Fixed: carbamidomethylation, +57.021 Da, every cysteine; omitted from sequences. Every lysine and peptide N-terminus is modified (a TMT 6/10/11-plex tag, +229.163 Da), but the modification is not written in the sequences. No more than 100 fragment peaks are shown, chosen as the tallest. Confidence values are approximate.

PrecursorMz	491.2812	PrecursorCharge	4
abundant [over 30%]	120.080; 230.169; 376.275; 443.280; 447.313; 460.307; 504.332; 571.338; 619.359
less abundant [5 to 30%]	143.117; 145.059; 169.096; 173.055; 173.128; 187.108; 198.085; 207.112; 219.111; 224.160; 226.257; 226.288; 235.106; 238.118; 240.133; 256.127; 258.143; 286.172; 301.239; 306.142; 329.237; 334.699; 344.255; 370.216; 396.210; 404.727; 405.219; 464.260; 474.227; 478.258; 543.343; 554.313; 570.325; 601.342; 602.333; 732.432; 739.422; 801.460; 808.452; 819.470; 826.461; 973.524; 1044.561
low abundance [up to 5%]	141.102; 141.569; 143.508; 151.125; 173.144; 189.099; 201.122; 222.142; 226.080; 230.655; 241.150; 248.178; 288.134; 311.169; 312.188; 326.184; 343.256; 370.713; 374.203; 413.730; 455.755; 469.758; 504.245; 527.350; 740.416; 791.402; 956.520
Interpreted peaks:
mz,ion
120.080,imm(F)
141.102,int. PA-CO
145.059,int. N[Deamidated]G-CO
169.096,int. PA
173.055,int. N[Deamidated]G
173.128,int. SL-CO
187.108,int. VS
201.122,int. SL
207.112,int. SF-CO
219.111,int. FA
224.160,y2++
230.169,tag ion
235.106,int. SF
238.118,int. PAS-H2O
240.133,int. AVS-H2O
256.127,int. PAS
258.143,int. AVS
288.134,int. ASF-H2O
301.239,a1
306.142,int. ASF
329.237,b1
376.275,y1
443.280,b2
447.313,y2
504.332,y3
543.343,a3
554.313,b3-NH3
571.338,b3
602.333,y4-NH3
619.359,y4
732.432,y5
739.422,b5
801.460,y6-H2O
808.452,b6-H2O
819.470,y6
826.461,b6
973.524,b7
1044.561,b8
Proposed peptide: VNQPASFAVSLN[Deamidated]GAK
Match confidence: 0.99
Modified residues: deamidation on N12
Molecular formula: C82[13C]8H146N20[15N]2O26
Precursor mass error: -1.6 ppm
Explained intensity: 76%
Protein match: Filamin-A (FLNA, P21333)
Residues: 2347-2361
Protein's organism: Homo sapiens
Order taken from the database: P4-A5

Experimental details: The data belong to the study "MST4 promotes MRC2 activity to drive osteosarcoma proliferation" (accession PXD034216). The origin of the sample is Homo sapiens. Recorded for this sample: strain: SaOS-2; material: osteosarcoma cells; tmt mix: MST4 overexpression and empty vector control, three replicates each. Proteolysis: trypsin. The instrument in this experiment was Orbitrap Fusion; ions were fragmented by HCD.